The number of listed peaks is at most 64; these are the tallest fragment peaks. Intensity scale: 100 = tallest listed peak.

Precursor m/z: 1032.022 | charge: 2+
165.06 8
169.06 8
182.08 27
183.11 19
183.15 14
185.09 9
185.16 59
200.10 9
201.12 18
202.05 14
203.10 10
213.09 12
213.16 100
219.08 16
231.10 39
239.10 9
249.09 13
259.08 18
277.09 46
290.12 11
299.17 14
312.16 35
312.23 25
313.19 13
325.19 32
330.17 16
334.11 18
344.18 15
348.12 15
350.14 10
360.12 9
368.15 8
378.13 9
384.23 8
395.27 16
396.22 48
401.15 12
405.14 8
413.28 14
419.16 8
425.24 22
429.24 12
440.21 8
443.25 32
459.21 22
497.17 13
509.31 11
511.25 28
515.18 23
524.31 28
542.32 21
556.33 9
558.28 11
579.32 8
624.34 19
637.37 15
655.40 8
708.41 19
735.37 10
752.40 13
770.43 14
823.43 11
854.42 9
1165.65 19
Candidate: VIVTEIDPINALQAAM[+15.9949]EGY
Estimated confidence: 0.99
PTMs: oxidation on M16; Share of listed intensity explained: 61%; Cleavages seen: 11 of 18; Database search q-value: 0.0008; Protein's organism: Caenorhabditis elegans; Peptide ends: one end was not made by the enzyme
Peak identities: y1 = 182.08, a2 = 185.16, b2 = 213.16, y2 = 239.10, int. AAM[+15.9949] = 290.12, int. INA = 299.17, int. VTE-H2O = 312.16, b3 = 312.23, int. ALQ = 313.19, int. PIN = 325.19, int. VTE = 330.17, int. M[+15.9949]EG = 334.11, int. TEI = 344.18, int. AM[+15.9949]E = 348.12, y3-H2O = 350.14, y3 = 368.15, int. ALQA = 384.23, b4-H2O = 395.27, int. PINA = 396.22, int. AM[+15.9949]EG = 405.14, b4 = 413.28, int. AAM[+15.9949]E = 419.16, int. DPIN = 440.21, int. IVTE = 443.25, int. TEID = 459.21, y4-H2O = 497.17, int. PINAL = 509.31, y4 = 515.18, b5-H2O = 524.31, b5 = 542.32, int. PINALQ = 637.37, b6 = 655.40, b7 = 770.43, b11 = 1165.65

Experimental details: This sample is of Caenorhabditis elegans origin. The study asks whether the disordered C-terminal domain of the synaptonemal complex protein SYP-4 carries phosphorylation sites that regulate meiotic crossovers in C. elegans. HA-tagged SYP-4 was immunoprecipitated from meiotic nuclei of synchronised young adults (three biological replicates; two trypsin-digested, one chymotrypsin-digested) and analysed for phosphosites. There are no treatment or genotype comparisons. The proteins were cleaved with chymotrypsin.